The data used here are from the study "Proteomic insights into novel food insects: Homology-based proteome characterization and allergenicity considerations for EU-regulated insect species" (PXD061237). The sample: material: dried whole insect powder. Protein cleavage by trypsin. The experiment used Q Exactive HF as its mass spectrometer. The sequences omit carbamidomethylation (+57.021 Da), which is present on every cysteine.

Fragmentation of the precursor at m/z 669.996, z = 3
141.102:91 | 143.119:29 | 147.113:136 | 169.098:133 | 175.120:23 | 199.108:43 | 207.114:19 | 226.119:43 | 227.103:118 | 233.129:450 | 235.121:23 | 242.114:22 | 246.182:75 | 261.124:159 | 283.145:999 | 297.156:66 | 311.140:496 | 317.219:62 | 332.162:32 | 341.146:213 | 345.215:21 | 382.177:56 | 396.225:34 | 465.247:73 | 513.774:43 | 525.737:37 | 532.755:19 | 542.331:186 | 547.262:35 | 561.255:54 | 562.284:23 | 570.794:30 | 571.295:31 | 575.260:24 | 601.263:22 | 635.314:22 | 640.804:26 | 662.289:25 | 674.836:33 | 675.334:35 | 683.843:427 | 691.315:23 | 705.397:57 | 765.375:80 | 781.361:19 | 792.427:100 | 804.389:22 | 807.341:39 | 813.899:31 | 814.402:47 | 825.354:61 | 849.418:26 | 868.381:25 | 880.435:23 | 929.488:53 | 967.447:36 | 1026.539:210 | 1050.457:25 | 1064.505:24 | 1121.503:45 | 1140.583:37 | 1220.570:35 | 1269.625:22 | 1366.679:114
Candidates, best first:
* FYAPYPENPHSYPQAVK - 99%
Chemical formula: C96H130N22O26; Bonds covered: 14 of 16; Protein: Vitellogenin B (A0A4Y5R7W2); Residues: 15-31; Residues the ladder does not order: F1-Y2, P13-Q14
Explained peaks:
141.102:91 <int. AP-CO> | 143.119:29 <none> | 147.113:136 <y1> | 169.098:133 <int. AP> | 175.120:23 <none> | 199.108:43 <int. PE-CO> | 207.114:19 <none> | 226.119:43 <int. PQ> | 227.103:118 <int. PE> | 233.129:450 <int. PY-CO> | 235.121:23 <int. PH> | 242.114:22 <none> | 246.182:75 <y2> | 261.124:159 <int. PY> | 283.145:999 <a2> | 297.156:66 <int. PQA> | 311.140:496 <b2> | 317.219:62 <y3> | 332.162:32 <int. YAP> | 341.146:213 <int. PEN> | 345.215:21 <none> | 382.177:56 <b3> | 396.225:34 <int. PQAV> | 465.247:73 <y8²⁺> | 513.774:43 <y9²⁺> | 525.737:37 <none> | 532.755:19 <none> | 542.331:186 <y5> | 547.262:35 <none> | 561.255:54 <none> | 562.284:23 <y10-NH3²⁺> | 570.794:30 <y10²⁺> | 571.295:31 <y10²⁺ M+1> | 575.260:24 <int. PENPH> | 601.263:22 <int. PYPEN> | 635.314:22 <y11²⁺> | 640.804:26 <none> | 662.289:25 <int. PENPHS> | 674.836:33 <y12-H2O²⁺> | 675.334:35 <y12-NH3²⁺> | 683.843:427 <y12²⁺> | 691.315:23 <none> | 705.397:57 <y6> | 765.375:80 <y13²⁺> | 781.361:19 <none> | 792.427:100 <y7> | 804.389:22 <none> | 807.341:39 <none> | 813.899:31 <y14²⁺> | 814.402:47 <y14²⁺ M+1> | 825.354:61 <none> | 849.418:26 <y15²⁺> | 868.381:25 <b7> | 880.435:23 <none> | 929.488:53 <y8> | 967.447:36 <none> | 1026.539:210 <y9> | 1050.457:25 <none> | 1064.505:24 <none> | 1121.503:45 <none> | 1140.583:37 <y10> | 1220.570:35 <none> | 1269.625:22 <y11> | 1366.679:114 <y12>